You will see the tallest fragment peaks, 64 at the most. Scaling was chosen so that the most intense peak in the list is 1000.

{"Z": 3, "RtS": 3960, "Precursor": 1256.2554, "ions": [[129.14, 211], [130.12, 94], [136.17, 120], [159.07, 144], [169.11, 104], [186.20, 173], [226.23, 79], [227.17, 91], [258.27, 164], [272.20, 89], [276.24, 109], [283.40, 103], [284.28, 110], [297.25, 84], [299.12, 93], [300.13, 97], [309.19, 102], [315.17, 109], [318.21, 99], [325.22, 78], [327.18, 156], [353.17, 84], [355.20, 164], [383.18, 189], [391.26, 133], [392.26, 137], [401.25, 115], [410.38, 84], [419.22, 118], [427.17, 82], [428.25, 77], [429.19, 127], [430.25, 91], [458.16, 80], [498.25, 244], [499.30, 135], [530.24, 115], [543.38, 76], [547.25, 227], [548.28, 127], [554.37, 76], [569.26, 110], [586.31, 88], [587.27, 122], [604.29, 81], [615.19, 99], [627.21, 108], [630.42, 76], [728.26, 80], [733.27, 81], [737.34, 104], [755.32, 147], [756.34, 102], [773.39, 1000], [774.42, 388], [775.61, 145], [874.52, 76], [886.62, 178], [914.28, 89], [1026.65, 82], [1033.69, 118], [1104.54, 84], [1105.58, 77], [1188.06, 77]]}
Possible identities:
- GQEGMTFSTQPAGTPDTDWLADKDIAFLPEGVDEK, probability 0.90
Calculated mass: 3765.7356 Da
Precursor mass error: +2.3 ppm
Matched intensity: 46%
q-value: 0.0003
Measured neutral mass: 3765.744 Da
Marked peaks: y7 at 773.39; y7 iso1 at 774.42; y5 at 547.25; y1-H2O at 129.14; y8 at 886.62; b2 at 186.20; b4-NH3 at 355.20; y2-H2O at 258.27; Imm-W at 159.07; y3 at 391.26; b6-NH3 at 587.27; y9 at 1033.69; y5-NH3 at 530.24; b3 at 315.17; y2 at 276.24; b2-NH3 at 169.11; b6-H2O at 586.31; y10 at 1104.54; b3-H2O at 297.25; b6 at 604.29; y21^2+ at 1188.06

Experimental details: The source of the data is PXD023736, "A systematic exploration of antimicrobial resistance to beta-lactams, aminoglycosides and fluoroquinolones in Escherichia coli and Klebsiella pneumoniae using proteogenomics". Origin (species): Escherichia coli. The peptides result from digestion with trypsin. Run on Orbitrap Fusion Lumos, fragmented with HCD. MS2 resolution: low (0.5 m/z tolerance).